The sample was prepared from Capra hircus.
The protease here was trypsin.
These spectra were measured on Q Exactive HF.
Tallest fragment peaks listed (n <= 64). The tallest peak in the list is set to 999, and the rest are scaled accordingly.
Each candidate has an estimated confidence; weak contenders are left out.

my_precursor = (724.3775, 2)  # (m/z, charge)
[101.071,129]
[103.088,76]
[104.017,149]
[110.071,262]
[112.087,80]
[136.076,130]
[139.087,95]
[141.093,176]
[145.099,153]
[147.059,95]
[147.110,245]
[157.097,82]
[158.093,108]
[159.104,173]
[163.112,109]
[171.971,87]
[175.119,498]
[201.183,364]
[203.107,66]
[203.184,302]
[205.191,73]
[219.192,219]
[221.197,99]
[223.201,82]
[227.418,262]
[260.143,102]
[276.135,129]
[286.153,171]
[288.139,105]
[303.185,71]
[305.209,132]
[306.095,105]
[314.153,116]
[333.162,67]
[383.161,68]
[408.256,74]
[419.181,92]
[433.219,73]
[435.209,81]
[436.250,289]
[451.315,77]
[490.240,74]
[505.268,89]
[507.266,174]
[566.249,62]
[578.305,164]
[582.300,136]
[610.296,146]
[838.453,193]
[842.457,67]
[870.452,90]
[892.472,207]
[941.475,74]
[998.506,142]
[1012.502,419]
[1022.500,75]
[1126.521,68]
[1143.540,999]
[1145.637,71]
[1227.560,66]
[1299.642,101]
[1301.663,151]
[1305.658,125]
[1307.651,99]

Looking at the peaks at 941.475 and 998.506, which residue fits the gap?
That is a gap of 57.031, so it matches glycine (G) (residue mass 57.021).

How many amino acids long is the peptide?
Residues: 9.

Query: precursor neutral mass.
Neutral mass: 1446.740 Da; formula: (m/z − 1.00728) × 2.

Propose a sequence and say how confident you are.
(+304.21)-MC(+71.04)LFAGFQR
How sure: strong

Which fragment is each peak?
101.071 immonium Q | 112.087 immonium R-NH3 | 158.093 y1-NH3 | 175.119 y1 | 276.135 int(FAG) | 286.153 y2-NH3 | 305.209 intact tag | 408.256 a1 | 433.219 y3-NH3 | 436.250 b1 | 490.240 y4-NH3 | 507.266 y4 | 578.305 y5 | 582.300 a2 | 610.296 b2 | 838.453 y7 | 842.457 a4 | 870.452 b4 | 941.475 b5 | 998.506 b6 | 1012.502 y8

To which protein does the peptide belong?
Heterogeneous nuclear ribonucleoprotein U (HNRNPU, A0A452DR33), residues 574 to 582 (not unique: other genes encoding it, 1).